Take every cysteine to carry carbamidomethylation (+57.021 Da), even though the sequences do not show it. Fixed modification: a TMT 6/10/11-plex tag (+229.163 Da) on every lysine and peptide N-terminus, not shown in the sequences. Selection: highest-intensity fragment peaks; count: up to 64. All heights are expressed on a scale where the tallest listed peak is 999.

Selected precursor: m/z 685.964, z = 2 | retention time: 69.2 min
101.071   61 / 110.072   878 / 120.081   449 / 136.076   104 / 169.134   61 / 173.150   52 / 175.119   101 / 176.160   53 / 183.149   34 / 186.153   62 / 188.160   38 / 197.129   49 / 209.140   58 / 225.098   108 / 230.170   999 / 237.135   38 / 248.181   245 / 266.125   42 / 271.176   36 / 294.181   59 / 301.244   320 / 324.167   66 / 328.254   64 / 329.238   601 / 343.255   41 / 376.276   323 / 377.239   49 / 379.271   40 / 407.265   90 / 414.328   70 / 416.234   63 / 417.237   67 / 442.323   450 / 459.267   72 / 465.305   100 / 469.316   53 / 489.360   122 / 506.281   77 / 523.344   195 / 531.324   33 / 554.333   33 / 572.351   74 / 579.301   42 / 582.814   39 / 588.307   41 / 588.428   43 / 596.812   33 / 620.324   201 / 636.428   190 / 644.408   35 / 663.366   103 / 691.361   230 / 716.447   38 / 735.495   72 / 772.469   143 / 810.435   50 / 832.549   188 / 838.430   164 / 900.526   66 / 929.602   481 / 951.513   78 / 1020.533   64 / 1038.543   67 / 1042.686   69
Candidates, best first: {"VLPPVIFK": "99%"}
PTMs: only the fixed ones; Chemical formula: C63[13C]8H117N11[15N]2O13; Monoisotopic mass: 1369.9103 Da; Matched intensity: 52%; Bond coverage: 7 of 7
Peak identities: 120.08 = imm(F), 230.17 = tag ion, 294.18 = internal PPV, 301.24 = a1, 329.24 = b1, 376.28 = y1, 407.27 = internal LPPV, 414.33 = a2, 442.32 = b2, 465.31 = y6^2+, 523.34 = y2, 554.33 = internal PPVIF, 636.43 = b4, 735.50 = b5, 832.55 = y5, 929.60 = y6, 1042.69 = y7

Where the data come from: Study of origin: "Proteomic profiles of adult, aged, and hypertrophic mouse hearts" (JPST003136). Organism(s): Mus musculus. Sample conditions: strain: C57BL/6J; material: heart left ventricle. Proteins were digested with trypsin. Instrument = Q Exactive; fragmentation = HCD.